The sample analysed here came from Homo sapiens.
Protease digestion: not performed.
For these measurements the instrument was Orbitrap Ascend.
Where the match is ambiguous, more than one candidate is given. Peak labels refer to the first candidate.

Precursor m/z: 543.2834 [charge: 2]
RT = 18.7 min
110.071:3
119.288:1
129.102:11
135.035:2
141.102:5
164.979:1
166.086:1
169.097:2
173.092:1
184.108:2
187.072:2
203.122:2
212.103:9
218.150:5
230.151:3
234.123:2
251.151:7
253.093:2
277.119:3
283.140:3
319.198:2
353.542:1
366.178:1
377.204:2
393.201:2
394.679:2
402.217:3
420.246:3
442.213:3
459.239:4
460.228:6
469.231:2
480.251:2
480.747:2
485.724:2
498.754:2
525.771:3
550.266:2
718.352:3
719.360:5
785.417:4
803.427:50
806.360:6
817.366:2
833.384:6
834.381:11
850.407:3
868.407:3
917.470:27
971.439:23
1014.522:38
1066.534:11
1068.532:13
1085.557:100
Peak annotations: 218.150: y2 +KA, 319.198: y3 +T, 420.246: y4 +T, 803.427: y8, 402.217: y8^2, 917.470: y9 +N, 459.239: y9^2, 1014.522: y10 +P, 169.097: b2 +AP, 283.140: b3 +N, 785.417: y8-18, 850.407: b9-18, 141.102: a2, 1085.557: parent
Match: APNPTNATTKA
How sure: 0.99
PTMs: none; Theoretical neutral mass: 1084.5513 Da; Precursor error: +0.9 ppm; Bonds covered: 6 of 10; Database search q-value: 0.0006; From protein: Signal transducer CD24 (CD24, P25063); Residues: 47-57; Organism: Homo sapiens; Order not fixed by the main ion series: P4-A7, K10-A11